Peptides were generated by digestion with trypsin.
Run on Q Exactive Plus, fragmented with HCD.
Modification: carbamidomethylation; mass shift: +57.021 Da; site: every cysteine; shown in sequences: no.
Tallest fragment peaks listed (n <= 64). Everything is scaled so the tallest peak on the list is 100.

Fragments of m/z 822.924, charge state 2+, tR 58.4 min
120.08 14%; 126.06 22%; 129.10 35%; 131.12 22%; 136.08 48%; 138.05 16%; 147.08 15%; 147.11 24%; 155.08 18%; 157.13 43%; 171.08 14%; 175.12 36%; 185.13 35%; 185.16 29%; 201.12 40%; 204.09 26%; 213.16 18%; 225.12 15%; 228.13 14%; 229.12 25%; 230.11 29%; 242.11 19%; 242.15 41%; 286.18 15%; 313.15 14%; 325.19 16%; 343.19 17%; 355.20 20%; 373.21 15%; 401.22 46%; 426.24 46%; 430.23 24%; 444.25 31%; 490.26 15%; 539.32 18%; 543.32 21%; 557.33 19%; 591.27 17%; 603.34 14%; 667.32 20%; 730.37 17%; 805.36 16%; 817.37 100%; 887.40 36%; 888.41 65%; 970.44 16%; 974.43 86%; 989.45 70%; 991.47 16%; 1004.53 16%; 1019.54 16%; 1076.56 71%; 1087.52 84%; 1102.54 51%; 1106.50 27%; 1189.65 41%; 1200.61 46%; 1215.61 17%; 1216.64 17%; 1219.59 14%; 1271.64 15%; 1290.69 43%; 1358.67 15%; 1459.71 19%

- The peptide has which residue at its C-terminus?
  K (lysine).

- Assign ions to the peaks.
  147.11 (y1), 591.27 (y7), 817.37 (y9), 888.41 (y10), 989.45 (y11), 1102.54 (y12), 1215.61 (y13), 201.12 (b2), 430.23 (b4), 543.32 (b5), 129.10 (y1-H2O), 401.22 (y5-H2O), 325.19 (internal TQL-H2O), 343.19 (internal TQL)

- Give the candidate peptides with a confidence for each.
  - LSTQLLTAPEGDASGGK (0.99)
Probable co-eluting peptide: AITSAILSGYHEPER/2 at m/z 822.42, with 175.12 (y1), 185.13 (b2), 286.18 (b3), 373.21 (b4), 444.25 (b5), 557.33 (b6), 667.32 (y5), 887.40 (y7), 974.43 (y8), 1087.52 (y9), 1200.61 (y10), 1271.64 (y11), 1358.67 (y12), 1459.71 (y13)